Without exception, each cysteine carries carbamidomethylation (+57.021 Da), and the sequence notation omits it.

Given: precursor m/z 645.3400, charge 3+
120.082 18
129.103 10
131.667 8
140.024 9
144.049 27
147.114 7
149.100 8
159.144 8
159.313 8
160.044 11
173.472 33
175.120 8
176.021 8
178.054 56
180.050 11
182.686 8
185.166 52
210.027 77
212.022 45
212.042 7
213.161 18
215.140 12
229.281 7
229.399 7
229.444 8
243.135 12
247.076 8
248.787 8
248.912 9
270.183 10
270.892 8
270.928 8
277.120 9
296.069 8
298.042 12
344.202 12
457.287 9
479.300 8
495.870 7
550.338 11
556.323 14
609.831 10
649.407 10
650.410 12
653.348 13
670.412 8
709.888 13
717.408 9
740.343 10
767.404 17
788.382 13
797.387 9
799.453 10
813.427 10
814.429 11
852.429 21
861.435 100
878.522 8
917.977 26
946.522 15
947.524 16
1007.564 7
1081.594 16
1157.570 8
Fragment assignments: 147.114 [y1], 479.300 [y4], 717.408 [y6], 1081.594 [y10], 609.831 [y11²⁺], 653.348 [y12²⁺], 709.888 [y13²⁺], 767.404 [y14²⁺], 861.435 [y16²⁺], 917.977 [y17²⁺], 213.161 [b2], 270.183 [b3], 129.103 [y1-H2O], 852.429 [y16-H2O²⁺], 185.166 [a2], 120.082 [immonium F]
Assignment: VLGMDLSHGGHLTHGFKK
Match confidence: 0.99
Modifications: none | Molecular formula: C86H136N26O23S | Theoretical neutral mass: 1932.9992 Da | Share of listed intensity explained: 35% | Backbone bonds with an ion: 11 of 17 | Source protein: Serine hydroxymethyltransferase (glyA, A0A2C9CE24) | Order not fixed by the main ion series: G9-L12, T13-H14, G15-K17

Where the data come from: The sample is from Candidatus Kuenenia stuttgartensis. Sample details: run type: fraction series; strain: CSTR1; material: cell extract; extract: size exclusion fraction F18 (0.5 mL); fraction: F18. The protein sample was treated with trypsin for digestion. For these measurements the instrument was Orbitrap Fusion and fragmentation was done by HCD.